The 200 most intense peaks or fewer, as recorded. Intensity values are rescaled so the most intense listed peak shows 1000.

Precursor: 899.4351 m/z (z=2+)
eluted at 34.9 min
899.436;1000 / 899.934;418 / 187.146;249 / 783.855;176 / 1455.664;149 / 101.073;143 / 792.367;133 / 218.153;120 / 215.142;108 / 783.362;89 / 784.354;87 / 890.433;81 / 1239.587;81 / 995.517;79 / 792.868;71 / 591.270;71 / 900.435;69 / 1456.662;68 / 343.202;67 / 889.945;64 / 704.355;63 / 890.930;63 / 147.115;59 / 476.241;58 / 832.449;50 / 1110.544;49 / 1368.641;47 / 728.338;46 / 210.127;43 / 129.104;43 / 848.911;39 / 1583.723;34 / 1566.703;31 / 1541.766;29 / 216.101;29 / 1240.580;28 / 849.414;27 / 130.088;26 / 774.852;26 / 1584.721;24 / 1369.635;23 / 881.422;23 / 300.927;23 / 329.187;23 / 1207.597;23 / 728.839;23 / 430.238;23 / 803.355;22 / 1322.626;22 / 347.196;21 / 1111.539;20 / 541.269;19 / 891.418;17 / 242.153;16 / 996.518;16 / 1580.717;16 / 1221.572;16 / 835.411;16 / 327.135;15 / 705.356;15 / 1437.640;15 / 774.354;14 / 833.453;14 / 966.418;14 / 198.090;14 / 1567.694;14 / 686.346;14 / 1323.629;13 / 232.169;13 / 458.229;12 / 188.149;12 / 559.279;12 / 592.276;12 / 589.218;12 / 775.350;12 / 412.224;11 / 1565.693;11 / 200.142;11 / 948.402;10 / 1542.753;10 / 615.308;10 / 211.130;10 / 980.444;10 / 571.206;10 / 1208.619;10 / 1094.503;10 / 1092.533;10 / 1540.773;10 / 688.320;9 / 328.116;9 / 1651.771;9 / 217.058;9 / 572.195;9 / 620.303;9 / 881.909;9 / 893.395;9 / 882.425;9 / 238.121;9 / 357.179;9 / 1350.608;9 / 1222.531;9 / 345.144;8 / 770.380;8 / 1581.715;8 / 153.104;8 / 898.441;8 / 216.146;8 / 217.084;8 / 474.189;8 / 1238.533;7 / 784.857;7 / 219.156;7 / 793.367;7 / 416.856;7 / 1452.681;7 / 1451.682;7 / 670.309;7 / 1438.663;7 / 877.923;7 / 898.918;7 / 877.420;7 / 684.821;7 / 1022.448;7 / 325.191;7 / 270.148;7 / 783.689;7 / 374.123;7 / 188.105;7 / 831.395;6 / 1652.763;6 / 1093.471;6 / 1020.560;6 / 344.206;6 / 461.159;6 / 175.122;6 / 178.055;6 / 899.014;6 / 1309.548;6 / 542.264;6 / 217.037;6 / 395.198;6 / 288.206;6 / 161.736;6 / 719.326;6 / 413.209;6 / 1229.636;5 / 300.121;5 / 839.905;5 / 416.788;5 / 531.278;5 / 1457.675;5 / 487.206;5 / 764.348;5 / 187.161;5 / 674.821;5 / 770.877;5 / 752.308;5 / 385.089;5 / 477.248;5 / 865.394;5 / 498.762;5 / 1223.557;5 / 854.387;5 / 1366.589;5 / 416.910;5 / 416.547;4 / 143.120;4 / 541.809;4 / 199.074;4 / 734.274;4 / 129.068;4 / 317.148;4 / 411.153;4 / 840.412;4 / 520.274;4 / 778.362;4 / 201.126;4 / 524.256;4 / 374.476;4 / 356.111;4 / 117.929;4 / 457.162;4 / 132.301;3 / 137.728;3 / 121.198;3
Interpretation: TLQSEEDYKIDEEAK - 99%
Elemental formula: C76H120N18O32
Calculated mass: 1796.8316 Da
Precursor mass error: +13.4 ppm
Intensity explained: 85%
Bond coverage: 14 of 14
Precursor neutral mass: 1796.856 Da
Matched peaks:
147.115  y1
218.153  y2
347.196  y3
476.241  y4
591.270  y5
704.355  y6
832.449  y7
995.517  y8
1110.544  y9
1239.587  y10
620.303  y10++
1368.641  y11
684.821  y11++
1455.664  y12
728.338  y12++
1583.723  y13
792.367  y13++
848.911  y14++
215.142  b2
343.202  b3
430.238  b4
559.279  b5
688.320  b6
803.355  b7
966.418  b8
1094.503  b9
1207.597  b10
1322.626  b11
1451.682  b12
1580.717  b13
129.104  y1-H2O
130.088  y1-NH3
200.142  y2-H2O
201.126  y2-NH3
329.187  y3-H2O
458.229  y4-H2O
686.346  y6-H2O
1092.533  y9-H2O
1221.572  y10-H2O
719.326  y12-H2O++
1566.703  y13-NH3
783.362  y13-H2O++
783.855  y13-NH3++
839.905  y14-H2O++
325.191  b3-H2O
412.224  b4-H2O
413.209  b4-NH3
541.269  b5-H2O
670.309  b6-H2O
948.402  b8-H2O
187.146  a2
890.433  prec-H2O++
899.436  prec++
188.105  int(QS-CO)
198.090  int(QS-H2O)
199.074  int(SE-H2O)
216.101  int(QS)
217.084  int(SE)
242.153  int(LQ)
327.135  int(QSE-H2O)
345.144  int(QSE)
356.111  int(EED-H2O)
374.123  int(EED)
461.159  int(SEED)
474.189  int(QSEE)
487.206  int(IDEE)
101.073  immonium Q
188.149  a2 isotope
216.146  b2 isotope
219.156  y2 isotope
344.206  b3 isotope
477.248  y4 isotope
592.276  y5 isotope
705.356  y6 isotope
728.839  y12++ isotope
784.354  y13-NH3++ isotope
784.857  y13-NH3++ 2nd isotope
792.868  y13++ isotope
793.367  y13++ 2nd isotope
833.453  y7 isotope
840.412  y14-H2O++ isotope
849.414  y14++ isotope
890.930  prec-H2O++ isotope
899.934  prec++ isotope
900.435  prec++ 2nd isotope
996.518  y8 isotope
1111.539  y9 isotope
1240.580  y10 isotope
1323.629  b11 isotope
1369.635  y11 isotope
1452.681  b12 isotope
1456.662  y12 isotope
1457.675  y12 2nd isotope
1567.694  y13-NH3 isotope
1581.715  b13 isotope
1584.721  y13 isotope

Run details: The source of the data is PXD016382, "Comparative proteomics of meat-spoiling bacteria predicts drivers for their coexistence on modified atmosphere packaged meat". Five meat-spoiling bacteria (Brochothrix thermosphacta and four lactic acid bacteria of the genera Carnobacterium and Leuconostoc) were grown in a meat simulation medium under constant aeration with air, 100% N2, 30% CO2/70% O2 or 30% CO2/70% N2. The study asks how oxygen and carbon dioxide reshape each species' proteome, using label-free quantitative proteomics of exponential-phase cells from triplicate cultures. Proteins were subjected to digestion with trypsin. The spectra come from Q Exactive HF-X, and fragmentation was by HCD.